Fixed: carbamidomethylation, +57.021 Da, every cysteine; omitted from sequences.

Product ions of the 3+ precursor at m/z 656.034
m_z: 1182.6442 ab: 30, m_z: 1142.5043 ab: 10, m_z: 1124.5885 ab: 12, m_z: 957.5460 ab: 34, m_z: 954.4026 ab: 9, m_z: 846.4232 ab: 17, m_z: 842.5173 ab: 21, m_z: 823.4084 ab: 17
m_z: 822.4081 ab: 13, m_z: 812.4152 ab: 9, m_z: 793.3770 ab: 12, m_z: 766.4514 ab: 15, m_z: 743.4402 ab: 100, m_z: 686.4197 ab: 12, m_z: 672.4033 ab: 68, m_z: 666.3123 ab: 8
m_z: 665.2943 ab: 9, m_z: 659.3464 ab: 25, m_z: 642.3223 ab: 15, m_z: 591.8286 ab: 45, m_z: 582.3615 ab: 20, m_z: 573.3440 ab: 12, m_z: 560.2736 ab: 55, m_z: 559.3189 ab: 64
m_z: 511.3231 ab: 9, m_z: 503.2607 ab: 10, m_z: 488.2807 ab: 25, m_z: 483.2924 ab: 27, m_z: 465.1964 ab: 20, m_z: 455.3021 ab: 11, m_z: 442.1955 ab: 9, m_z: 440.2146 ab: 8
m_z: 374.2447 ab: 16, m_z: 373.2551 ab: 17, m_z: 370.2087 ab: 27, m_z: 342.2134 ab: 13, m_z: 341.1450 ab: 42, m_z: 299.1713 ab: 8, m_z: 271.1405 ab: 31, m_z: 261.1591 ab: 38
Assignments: 271.1405 b4; 299.1713 internal AGAV; 341.1450 internal PQD; 342.2134 a5; 370.2087 b5; 373.2551 y3; 440.2146 internal PQDV; 442.1955 internal TPQD; 483.2924 b6; 488.2807 y4; 559.3189 y5; 582.3615 b7; 591.8286 y11++; 672.4033 y6; 743.4402 y7; 766.4514 b9-H2O; 842.5173 y8; 957.5460 y9; 1124.5885 b12; 1182.6442 y11
Likeliest peptide: AAGAVLVTTPQDVALADVVR (prob. 99%)
Elemental formula: C86H148N24O28
Calculated mass: 1965.0895 Da
Explained intensity: 65%
Backbone bonds with an ion: 12 of 19
Measured neutral mass: 1965.080 Da

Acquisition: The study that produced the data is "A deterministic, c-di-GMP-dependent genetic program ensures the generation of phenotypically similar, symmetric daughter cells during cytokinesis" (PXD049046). The sample was taken from Myxococcus xanthus. Sample details: material: cells; treatment: biotin 100 µM and cephalexin 35 µg/ml; time: 4 h; medium: 1% CTT liquid medium; extract: streptavidin enrichment of biotinylated proteins, on-bead tryptic digest. The protease used was trypsin. Run on Orbitrap Exploris 480, fragmented with HCD.